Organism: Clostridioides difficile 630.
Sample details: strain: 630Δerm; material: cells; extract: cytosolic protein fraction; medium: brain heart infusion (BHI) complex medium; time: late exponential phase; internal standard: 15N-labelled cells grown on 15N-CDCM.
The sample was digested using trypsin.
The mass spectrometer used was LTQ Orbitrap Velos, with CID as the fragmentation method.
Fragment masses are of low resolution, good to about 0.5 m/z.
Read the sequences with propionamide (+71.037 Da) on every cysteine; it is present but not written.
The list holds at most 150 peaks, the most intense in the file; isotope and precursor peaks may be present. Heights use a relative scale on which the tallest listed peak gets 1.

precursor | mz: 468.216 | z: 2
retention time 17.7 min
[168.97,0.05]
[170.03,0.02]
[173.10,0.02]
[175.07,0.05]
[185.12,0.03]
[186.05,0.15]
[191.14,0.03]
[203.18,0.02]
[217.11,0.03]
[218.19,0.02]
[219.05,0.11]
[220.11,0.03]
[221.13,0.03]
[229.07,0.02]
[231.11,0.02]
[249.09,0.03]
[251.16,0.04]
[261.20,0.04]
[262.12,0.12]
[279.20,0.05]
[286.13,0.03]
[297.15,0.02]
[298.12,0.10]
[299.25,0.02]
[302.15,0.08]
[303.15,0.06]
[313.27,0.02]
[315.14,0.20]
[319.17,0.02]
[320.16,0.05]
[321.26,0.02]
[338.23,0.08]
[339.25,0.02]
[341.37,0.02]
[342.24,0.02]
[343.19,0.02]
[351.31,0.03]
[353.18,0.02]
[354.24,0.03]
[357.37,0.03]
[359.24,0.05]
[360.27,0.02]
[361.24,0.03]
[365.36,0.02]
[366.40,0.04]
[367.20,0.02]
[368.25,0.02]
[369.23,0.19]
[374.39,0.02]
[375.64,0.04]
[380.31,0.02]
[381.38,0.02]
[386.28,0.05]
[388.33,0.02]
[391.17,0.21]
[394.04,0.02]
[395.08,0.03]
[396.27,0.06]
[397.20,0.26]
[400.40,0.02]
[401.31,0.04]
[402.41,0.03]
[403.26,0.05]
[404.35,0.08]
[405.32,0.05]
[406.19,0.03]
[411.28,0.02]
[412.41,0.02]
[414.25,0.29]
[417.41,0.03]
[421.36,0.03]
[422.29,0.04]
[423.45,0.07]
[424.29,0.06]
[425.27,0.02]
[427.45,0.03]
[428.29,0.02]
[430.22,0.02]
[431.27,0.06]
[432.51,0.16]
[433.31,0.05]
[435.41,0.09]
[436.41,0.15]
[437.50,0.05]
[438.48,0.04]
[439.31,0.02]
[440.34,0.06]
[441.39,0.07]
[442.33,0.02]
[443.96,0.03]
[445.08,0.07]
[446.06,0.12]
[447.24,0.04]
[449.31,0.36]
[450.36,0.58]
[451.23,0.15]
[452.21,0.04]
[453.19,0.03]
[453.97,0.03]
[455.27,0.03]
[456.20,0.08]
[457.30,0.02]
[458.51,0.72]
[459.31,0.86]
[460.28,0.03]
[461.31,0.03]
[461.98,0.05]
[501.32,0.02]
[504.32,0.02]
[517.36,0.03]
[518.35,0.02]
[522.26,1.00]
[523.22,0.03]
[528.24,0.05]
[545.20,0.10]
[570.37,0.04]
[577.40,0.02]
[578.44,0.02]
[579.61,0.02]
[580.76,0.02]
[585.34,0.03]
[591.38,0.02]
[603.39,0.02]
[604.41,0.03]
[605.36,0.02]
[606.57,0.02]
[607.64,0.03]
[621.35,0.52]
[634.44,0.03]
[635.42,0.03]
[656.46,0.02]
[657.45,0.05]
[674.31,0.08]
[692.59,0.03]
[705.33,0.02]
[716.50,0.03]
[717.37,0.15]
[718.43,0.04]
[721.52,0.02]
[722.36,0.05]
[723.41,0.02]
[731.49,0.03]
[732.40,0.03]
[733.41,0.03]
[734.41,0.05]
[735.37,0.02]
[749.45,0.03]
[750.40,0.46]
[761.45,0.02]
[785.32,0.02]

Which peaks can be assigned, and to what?
262.12 (y2 +SR) | 391.17 (y3 +E) | 522.26 (y4 +M) | 621.35 (y5 +V) | 750.40 (y6 +E) | 186.05 (b2 +AN) | 315.14 (b3 +E) | 414.25 (b4 +V) | 545.20 (b5 +M) | 674.31 (b6 +E) | 297.15 (b3-H2O) | 298.12 (b3-NH3) | 397.20 (b4-NH3) | 528.24 (b5-NH3) | 459.31 (parent-H2O 2+) | 523.22 (y4 M+1)

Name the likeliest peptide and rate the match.
ANEVMESR
Probability: 0.99